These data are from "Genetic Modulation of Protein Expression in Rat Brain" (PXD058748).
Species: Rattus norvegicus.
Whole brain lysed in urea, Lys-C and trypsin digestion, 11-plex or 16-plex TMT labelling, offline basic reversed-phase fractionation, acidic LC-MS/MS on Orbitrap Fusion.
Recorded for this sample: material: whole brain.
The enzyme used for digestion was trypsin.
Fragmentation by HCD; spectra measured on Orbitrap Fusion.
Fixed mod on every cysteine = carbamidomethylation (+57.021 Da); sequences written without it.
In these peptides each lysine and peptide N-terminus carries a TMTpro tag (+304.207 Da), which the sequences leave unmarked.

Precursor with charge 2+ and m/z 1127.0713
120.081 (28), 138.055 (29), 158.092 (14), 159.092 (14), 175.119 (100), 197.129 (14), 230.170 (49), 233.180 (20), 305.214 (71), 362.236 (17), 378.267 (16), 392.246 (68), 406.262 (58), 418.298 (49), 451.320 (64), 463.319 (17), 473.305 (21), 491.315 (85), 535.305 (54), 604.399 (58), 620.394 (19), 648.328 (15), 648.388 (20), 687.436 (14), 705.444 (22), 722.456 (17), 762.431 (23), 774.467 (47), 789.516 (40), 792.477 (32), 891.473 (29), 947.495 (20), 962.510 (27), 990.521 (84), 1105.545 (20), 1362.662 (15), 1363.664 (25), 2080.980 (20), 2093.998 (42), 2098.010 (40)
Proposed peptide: TELNEAWDTLQGLTSDR
Posterior probability: 0.99
Also possible: none close
Modified residues: only the fixed ones | Monoisotopic mass: 2252.1245 Da | Backbone bonds with an ion: 10 of 16 | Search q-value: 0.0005 | Protein match: Spectrin alpha chain, erythrocytic 1 (Spta1, D4A678) | Taxon: Rattus norvegicus | Order not fixed by the main ion series: T9-Q11, G12-D16
Fragment annotation:
158.092 → y1-NH3
159.092 → W immonium
175.119 → y1
305.214 → cleaved tag
378.267 → a1
406.262 → b1
535.305 → b2
620.394 → a3
648.328 → y6
648.388 → b3
762.431 → b4
891.473 → b5
962.510 → b6
990.521 → y9
1105.545 → y10
1362.662 → y12